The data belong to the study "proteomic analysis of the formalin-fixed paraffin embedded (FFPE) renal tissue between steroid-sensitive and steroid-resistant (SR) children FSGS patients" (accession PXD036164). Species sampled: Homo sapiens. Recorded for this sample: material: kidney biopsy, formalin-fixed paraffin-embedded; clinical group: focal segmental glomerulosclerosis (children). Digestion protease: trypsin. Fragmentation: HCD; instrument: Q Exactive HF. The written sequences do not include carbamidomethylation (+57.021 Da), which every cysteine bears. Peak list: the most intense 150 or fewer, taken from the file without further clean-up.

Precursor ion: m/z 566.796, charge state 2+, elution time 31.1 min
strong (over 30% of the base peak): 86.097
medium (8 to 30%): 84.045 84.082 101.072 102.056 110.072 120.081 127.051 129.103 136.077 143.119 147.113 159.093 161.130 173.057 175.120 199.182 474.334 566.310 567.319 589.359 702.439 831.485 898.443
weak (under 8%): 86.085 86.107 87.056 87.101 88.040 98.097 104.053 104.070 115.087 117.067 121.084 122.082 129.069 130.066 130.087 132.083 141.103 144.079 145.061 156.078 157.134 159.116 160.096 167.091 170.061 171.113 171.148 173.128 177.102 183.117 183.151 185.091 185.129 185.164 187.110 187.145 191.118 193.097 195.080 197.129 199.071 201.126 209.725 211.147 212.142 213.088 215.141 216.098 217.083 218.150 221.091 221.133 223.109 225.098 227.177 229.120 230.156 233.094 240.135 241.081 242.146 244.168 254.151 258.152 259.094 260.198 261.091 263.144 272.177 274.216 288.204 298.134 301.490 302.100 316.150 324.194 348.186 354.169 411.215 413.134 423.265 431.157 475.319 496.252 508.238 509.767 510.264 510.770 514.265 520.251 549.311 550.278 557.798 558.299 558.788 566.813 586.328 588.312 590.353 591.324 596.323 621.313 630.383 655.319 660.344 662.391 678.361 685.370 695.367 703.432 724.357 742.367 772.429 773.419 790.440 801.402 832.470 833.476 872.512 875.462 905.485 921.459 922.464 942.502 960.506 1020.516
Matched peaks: no assignments
Possible identities: no reliable match
Precursor neutral mass: 1131.577 Da